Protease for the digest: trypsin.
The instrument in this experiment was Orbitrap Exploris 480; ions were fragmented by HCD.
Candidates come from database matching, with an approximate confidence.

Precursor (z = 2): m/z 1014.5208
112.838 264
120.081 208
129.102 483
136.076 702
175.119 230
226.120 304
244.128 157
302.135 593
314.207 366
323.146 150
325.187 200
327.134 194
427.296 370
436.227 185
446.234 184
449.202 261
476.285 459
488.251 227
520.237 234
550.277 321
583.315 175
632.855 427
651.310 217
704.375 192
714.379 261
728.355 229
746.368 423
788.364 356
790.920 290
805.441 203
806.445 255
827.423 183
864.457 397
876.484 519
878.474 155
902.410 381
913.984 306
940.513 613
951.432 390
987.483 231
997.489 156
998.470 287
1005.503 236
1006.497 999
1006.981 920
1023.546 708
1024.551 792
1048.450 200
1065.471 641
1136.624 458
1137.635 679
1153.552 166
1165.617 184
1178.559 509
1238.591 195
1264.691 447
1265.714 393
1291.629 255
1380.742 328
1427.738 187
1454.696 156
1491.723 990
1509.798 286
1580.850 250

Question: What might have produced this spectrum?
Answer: SDVFAEDKLFATLDTTVR (confidence 0.99)

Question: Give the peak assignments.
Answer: y9 isotope at 1024.551, y9 at 1023.546, b3 at 302.135, y8 at 876.484, y4 at 476.285, y10 at 1136.624, y11 2+ at 632.855, b4 at 449.202, b9 at 1005.503, b5 at 520.237, b9-H2O at 987.483, y1 at 175.119, immonium F at 120.081, y7 at 805.441

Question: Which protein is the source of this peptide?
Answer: GTPase HflX (hflX, F0R9R2, Cellulophaga lytica), residues 222 to 239.